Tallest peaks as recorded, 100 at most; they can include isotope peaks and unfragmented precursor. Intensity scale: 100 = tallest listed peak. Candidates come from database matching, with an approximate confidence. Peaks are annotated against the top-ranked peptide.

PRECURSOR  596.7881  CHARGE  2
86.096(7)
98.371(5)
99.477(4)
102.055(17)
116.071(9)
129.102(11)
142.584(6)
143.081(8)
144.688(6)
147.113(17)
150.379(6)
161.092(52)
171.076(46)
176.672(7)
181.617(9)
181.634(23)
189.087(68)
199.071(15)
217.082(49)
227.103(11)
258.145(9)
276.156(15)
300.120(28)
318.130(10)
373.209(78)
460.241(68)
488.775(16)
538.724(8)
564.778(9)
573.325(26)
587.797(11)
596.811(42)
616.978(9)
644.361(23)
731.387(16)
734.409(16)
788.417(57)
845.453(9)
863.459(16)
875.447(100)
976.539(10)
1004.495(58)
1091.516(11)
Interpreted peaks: y1+ (147.113), y2+ (276.156), y3+ (373.209), y4+ (460.241), y5+ (573.325), y6+ (644.361), y8+ (788.417), y9+ (875.447), y10+ (1004.495), y11+ (1091.516), b2+ (189.087), b3+ (318.130), y1-H2O+ (129.102), y2-H2O+ (258.145), b2-H2O+ (171.076), b3-H2O+ (300.120), a2+ (161.092), internal-SE-H2O (199.071), internal-SE (217.082), internal-PE (227.103), Imm-L/I (86.096), Imm-E (102.055)
Best candidate: TSESGSALSPEK (99%)
PTMs: none
Chemical formula: C48H81N13O22
Error: -0.2 ppm
Bonds covered: 10 of 11
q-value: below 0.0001

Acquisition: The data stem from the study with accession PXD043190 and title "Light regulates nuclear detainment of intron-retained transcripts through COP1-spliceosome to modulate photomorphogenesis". In terms of species, the sample is from Arabidopsis thaliana. Digestion was done with trypsin. Spectra were acquired by HCD fragmentation; the instrument was Orbitrap Fusion.